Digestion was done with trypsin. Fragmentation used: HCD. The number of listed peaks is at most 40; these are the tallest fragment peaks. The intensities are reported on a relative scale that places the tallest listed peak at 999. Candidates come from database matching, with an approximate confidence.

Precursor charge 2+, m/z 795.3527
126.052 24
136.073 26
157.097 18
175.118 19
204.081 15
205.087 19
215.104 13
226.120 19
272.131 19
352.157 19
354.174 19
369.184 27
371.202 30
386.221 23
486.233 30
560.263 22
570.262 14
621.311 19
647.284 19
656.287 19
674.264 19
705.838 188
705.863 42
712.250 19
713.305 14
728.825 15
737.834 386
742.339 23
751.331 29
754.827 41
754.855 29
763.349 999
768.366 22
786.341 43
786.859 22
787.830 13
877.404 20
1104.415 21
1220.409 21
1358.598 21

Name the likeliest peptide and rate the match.
DVRDYFM[Oxidation]SC[Propionamide]PNR
Conf.: 90%

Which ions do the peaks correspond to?
y1 (175.118) | y3 (386.221) | y4 (560.263) | y5 (647.284) | y11²⁺ (737.834) | b2 (215.104) | b3 (371.202) | b4 (486.233) | y2-NH3 (272.131) | y3-NH3 (369.184) | y7-CH4SO (877.404) | y11-CH4SO²⁺ (705.838) | y11-H2O²⁺ (728.825) | b3-NH3 (354.174) | precursor-CH4SO²⁺ (763.349) | precursor-H2O²⁺ (786.341) | imm. Y (136.073)

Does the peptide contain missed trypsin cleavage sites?
Cleavage was missed after R3, for a total of 1.

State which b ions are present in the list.
b2, b3 and b4.